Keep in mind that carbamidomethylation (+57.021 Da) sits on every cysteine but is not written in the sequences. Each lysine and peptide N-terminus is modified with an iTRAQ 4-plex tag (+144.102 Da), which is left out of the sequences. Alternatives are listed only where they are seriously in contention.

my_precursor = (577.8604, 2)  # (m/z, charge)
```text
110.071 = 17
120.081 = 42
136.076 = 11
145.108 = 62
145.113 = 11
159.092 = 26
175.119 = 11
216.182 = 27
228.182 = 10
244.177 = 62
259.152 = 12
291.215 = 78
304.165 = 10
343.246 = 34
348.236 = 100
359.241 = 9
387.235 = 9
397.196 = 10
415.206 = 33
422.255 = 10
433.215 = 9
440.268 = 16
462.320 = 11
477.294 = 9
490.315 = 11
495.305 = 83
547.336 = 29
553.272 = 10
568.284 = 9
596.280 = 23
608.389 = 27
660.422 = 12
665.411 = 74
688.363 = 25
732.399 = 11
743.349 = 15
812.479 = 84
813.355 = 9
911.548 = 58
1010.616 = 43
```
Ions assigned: 291.215 y1; 348.236 y2; 495.305 y3; 608.389 y4; 665.411 y5; 812.479 y6; 911.548 y7; 244.177 b1; 343.246 b2; 490.315 b3; 547.336 b4; 660.422 b5; 477.294 y3-H2O; 216.182 a1; 462.320 a3; 304.165 internal-VFG; 120.081 imm(F); 145.108 tag ion
Peptide candidates: {"VVFGLFGK": 0.99}
Calculated monoisotopic mass: 1153.7103 Da
Intensity explained: 71%
Bond coverage: 7 of 7
Neutral mass: 1153.706 Da
Order not shown by the fragments: none

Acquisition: The sample was taken from Mus musculus. Sample details: material: sperm; itraq mix: Cmtm4 knockout and wild type. Proteins were digested with trypsin. Which instrument? Q Exactive.